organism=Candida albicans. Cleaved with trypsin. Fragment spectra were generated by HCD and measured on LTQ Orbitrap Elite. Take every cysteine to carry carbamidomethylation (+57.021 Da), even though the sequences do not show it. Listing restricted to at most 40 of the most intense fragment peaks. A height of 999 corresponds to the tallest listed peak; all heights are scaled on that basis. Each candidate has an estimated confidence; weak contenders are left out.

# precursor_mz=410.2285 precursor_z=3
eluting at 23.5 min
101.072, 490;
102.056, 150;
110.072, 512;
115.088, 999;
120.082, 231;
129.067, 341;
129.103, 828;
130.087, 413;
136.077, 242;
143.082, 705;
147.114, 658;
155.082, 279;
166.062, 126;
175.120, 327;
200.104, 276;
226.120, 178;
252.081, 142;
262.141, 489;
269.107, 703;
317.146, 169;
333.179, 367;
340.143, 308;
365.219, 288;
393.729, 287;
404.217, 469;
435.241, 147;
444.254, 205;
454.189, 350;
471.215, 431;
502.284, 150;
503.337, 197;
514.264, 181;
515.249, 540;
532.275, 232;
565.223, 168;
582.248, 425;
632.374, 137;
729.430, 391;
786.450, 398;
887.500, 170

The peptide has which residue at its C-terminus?
K (lysine).

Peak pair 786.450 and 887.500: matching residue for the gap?
The match is threonine (T): gap 101.050, residue mass 101.048.

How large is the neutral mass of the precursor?
By the relation M = (m/z − 1.00728) × 3, M is 1227.664 Da.

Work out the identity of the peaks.
| m/z | ion |
|---|---|
| 147.114 | y1 |
| 503.337 | y4 |
| 632.374 | y5 |
| 729.430 | y6 |
| 365.219 | y6^2+ |
| 786.450 | y7 |
| 393.729 | y7^2+ |
| 887.500 | y8 |
| 444.254 | y8^2+ |
| 143.082 | b2 |
| 129.103 | y1-18 |
| 130.087 | y1-17 |
| 115.088 | a2 |
| 200.104 | internal AAG |
| 102.056 | immonium E |

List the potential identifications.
{"AAAGATGPELSRK": "confident"}

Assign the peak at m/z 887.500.
m/z 887.500 is labelled y8, which refers to the last 8 residues (TGPELSRK), charge 1+.

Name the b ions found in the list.
b2.

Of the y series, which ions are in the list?
y1, y4, y5, y6, y7 and y8.

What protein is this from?
Lipid-binding protein (PIL1, A0A1D8PDD1), residues 45 to 57.